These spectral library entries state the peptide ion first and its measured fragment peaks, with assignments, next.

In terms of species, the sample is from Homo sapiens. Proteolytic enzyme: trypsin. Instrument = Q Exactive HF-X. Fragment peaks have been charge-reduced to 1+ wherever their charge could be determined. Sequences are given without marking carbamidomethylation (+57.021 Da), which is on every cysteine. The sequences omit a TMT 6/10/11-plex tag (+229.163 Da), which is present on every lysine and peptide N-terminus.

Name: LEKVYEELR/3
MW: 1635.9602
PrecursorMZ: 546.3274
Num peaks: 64
102.055 9 imm(E)
110.071 7
112.087 6 imm(R-NH3)
115.087 4
116.071 7
120.081 10
136.076 10 imm(Y)
156.114 5
158.093 13 y1-NH3
173.150 4
175.119 60 y1
176.160 3
186.153 4
188.160 4
214.285 4
214.294 3
230.171 48 whole tag
271.177 9 y2-NH3
288.204 59 y2
301.209 3
315.260 6 a1
343.255 8 b1
376.276 4
414.292 3
415.281 7 b3++
417.246 9 y3
450.818 6
456.294 5
459.240 7
460.264 4
472.297 9 b2
489.325 4
672.432 3
675.438 3
706.366 4
710.355 4
732.414 4
830.559 9
846.619 5
901.634 8
928.625 26 b4
935.504 8
937.506 8
959.703 9
1058.772 8
1064.610 8
1064.695 9
1091.690 25 b5
1166.682 6
1192.648 5
1192.736 15
1195.658 5
1221.735 41
1294.722 6 y8
1305.696 4
1310.708 4
1322.782 17
1323.720 17
1327.739 13
1329.734 7
1350.777 34
1408.810 4
1465.832 8
1480.849 100
ID confidence: 0.99